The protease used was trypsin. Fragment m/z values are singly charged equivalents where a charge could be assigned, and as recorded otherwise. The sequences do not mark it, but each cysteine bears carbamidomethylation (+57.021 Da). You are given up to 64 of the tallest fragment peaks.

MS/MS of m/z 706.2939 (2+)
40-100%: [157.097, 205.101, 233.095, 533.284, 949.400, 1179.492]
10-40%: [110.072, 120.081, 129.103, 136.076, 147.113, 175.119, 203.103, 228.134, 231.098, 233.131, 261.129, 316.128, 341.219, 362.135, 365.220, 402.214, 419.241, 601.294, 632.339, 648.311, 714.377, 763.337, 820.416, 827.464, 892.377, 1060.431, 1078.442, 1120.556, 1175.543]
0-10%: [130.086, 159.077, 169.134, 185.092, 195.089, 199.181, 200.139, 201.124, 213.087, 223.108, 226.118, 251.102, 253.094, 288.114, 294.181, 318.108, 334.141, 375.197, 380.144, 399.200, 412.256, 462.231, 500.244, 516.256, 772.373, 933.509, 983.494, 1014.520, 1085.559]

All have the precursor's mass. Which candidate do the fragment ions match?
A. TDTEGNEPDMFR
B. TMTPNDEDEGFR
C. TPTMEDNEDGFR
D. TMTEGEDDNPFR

D, sequence TMTEGEDDNPFR. Counting the matched b and y ions gives 1 for A, 5 for B, 1 for C and 11 for D.

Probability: 0.99
Annotation: 175.119: y(1) | 419.241: y(3) | 533.284: y(4) | 648.311: y(5) | 763.337: y(6) | 892.377: y(7) | 949.400: y(8) | 1078.442: y(9) | 1179.492: y(10) | 233.095: b(2) | 334.141: b(3) | 402.214: y(3)-NH3 | 516.256: y(4)-NH3 | 1060.431: y(9)-H2O | 205.101: a(2) | 203.103: internal TE-CO | 213.087: internal TE-H2O | 231.098: internal TE | 120.081: immonium F